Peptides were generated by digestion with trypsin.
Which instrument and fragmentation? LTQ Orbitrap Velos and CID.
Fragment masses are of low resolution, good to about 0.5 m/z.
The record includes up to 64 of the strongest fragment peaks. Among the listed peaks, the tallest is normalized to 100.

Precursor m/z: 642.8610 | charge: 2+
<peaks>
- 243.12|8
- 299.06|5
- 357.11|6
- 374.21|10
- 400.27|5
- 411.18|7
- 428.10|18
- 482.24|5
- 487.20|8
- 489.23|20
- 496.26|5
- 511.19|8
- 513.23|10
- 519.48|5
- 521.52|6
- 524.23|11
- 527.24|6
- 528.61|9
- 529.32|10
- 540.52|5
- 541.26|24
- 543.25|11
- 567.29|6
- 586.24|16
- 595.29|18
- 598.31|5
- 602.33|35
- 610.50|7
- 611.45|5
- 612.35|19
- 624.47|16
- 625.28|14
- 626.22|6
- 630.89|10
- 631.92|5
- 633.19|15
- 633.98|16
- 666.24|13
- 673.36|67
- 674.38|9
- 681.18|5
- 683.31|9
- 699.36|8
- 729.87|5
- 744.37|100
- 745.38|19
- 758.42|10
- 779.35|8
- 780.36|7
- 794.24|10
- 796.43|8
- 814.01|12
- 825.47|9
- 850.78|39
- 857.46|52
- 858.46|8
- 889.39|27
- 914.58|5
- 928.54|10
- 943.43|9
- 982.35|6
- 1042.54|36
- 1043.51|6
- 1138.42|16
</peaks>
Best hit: LENALAAIDAGVK
Estimated confidence: 99%
Modified residues: none | Theoretical neutral mass: 1283.7085 Da | Precursor error: -0.8 ppm | Intensity explained: 63% | Cleavages seen: 10 of 12 | Order taken from the database: G11-K13
Matched peaks: b2+ at 243.12, b3+ at 357.11, y4+ at 374.21, a4+ at 400.27, b4-NH3+ at 411.18, b4+ at 428.10, y5+ at 489.23, a5+ at 513.23, b5-NH3+ at 524.23, b5+ at 541.26, y12++ at 586.24, b6-NH3+ at 595.29, y6+ at 602.33, b6+ at 612.35, p-H2O++ at 633.98, b7-NH3+ at 666.24, y7+ at 673.36, y7+ M+1 at 674.38, b7+ at 683.31, y8+ at 744.37, y8+ M+1 at 745.38, b8-NH3+ at 779.35, b8+ at 796.43, y9+ at 857.46, y9+ M+1 at 858.46, y10+ at 928.54, b10+ at 982.35, y11+ at 1042.54, y11+ M+1 at 1043.51